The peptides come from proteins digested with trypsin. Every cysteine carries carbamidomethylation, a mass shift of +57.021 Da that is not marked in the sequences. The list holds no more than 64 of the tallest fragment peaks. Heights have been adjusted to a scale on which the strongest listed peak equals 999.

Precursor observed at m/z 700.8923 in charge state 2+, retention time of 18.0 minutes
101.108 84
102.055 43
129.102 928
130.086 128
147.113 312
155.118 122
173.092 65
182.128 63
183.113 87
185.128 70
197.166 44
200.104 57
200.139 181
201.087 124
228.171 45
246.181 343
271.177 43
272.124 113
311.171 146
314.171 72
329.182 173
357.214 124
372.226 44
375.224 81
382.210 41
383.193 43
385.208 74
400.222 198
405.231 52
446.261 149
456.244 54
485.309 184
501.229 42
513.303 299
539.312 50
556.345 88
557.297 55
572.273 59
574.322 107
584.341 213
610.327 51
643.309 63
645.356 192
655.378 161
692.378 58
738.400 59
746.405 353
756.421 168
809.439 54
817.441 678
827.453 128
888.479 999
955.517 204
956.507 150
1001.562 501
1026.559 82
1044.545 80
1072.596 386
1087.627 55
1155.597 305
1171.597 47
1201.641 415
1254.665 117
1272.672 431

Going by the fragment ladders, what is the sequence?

The precursor appears at m/z 700.8923 with charge 2+; its neutral mass is 1399.770 Da.

Take water plus a proton (19.018) as the start and read the y series from the C-terminus:
y1 147.113: +128.095 = K
y2 246.181: +99.068 = V
y3 375.224: +129.043 = E
y4 446.261: +71.037 = A
y5 574.322: +128.061 = Q
y6 645.356: +71.034 = A
y7 746.405: +101.049 = T
y8 817.441: +71.036 = A
y9 888.479: +71.038 = A
y10 1001.562: +113.083 = L/I
y11 1072.596: +71.034 = A
y12 1201.641: +129.045 = E
y13 1272.672: +71.031 = A
Gap from the last y ion to MH+: 128.11 = K

b-ion series, N-terminus onward, starting at 1.007 (a proton):
b2 200.139: +199.132 = a gap that may be A + K (this step gives no order)
b3 329.182: +129.043 = E
b4 400.222: +71.040 = A
b5 513.303: +113.081 = L/I
b6 584.341: +71.038 = A
b7 655.378: +71.037 = A
b8 756.421: +101.043 = T
b9 827.453: +71.032 = A
b10 955.517: +128.064 = Q
b11 1026.559: +71.042 = A
b12 1155.597: +129.038 = E
b13 1254.665: +99.068 = V
Last b -> MH+ - H2O (whole peptide): 128.10 = K

The peptide assignment is KAEALAATAQAEVK, for which the calculated mass is 1399.767 Da. Telling L from I takes more than these masses.

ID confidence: 0.99
Identified fragments:
- 101.11: a1
- 102.06: imm(E)
- 129.10: y1-18
- 130.09: y1-17
- 147.11: y1
- 173.09: internal-AT
- 182.13: b2-18
- 183.11: b2-17
- 185.13: internal-AL
- 200.10: internal-AQ
- 200.14: b2
- 201.09: internal-AE
- 228.17: y2-18
- 246.18: y2
- 272.12: internal-AEA
- 311.17: b3-18
- 314.17: internal-EAL
- 329.18: b3
- 357.21: y3-18
- 372.23: a4
- 375.22: y3
- 382.21: b4-18
- 383.19: b4-17
- 385.21: internal-AEAL
- 400.22: b4
- 405.23: b9-18^2
- 446.26: y4
- 485.31: a5
- 513.30: b5
- 556.35: a6
- 557.30: y5-17
- 574.32: y5
- 584.34: b6
- 645.36: y6
- 655.38: b7
- 692.38: p-17^2
- 746.41: y7
- 756.42: b8
- 817.44: y8
- 827.45: b9
- 888.48: y9
- 955.52: b10
- 1001.56: y10
- 1026.56: b11
- 1072.60: y11
- 1155.60: b12
- 1201.64: y12
- 1254.67: b13
- 1272.67: y13